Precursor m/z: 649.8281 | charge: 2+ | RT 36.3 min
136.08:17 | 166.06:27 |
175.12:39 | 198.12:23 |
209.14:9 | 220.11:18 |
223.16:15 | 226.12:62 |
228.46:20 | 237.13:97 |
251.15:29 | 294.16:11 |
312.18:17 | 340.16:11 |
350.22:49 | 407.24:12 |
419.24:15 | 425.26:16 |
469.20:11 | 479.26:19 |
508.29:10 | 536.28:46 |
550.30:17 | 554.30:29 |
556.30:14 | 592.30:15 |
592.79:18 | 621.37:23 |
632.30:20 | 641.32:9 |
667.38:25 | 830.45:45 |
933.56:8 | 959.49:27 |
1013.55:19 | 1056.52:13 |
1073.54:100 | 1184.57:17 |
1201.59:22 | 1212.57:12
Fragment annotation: y8 1073.54; b2 226.12; y6 830.45; y1 175.12; int. LH 251.15; y4 554.30; y7 959.49; y5 667.38; a2 198.12; y9 1201.59; y9-NH3²⁺ 592.79; y2 312.18; imm Y 136.08; y9-NH3 1184.57; y3 425.26; y9-H2O²⁺ 592.30; int. LH-CO 223.16; b4 469.20; b3 340.16; precursor-NH3²⁺ 641.32
Assignment: PQNEYIELHR
Posterior probability: 99%
Mods: none
Chemical formula: C57H87N17O18
Monoisotopic mass: 1297.6415 Da
Mass error: +0.1 ppm
Share of listed intensity explained: 55%
Cleavages seen: 9 of 9
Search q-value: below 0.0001
Source protein: Ribosome biogenesis protein NSA2 homolog (NSA2, O95478)
Location: 2-11
Order not shown by the fragments: none

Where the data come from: Derived from Homo sapiens. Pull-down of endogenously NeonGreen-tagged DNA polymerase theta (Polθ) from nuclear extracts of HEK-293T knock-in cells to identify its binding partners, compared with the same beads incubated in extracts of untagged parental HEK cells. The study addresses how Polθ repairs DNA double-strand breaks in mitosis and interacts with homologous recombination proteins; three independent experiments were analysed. Experimental condition: strain: HEK-293T; material: nuclear extract; extract: mNeonGreen-Trap immunoprecipitation. Proteins were subjected to digestion with trypsin. Run on Orbitrap Exploris 480, fragmented with HCD.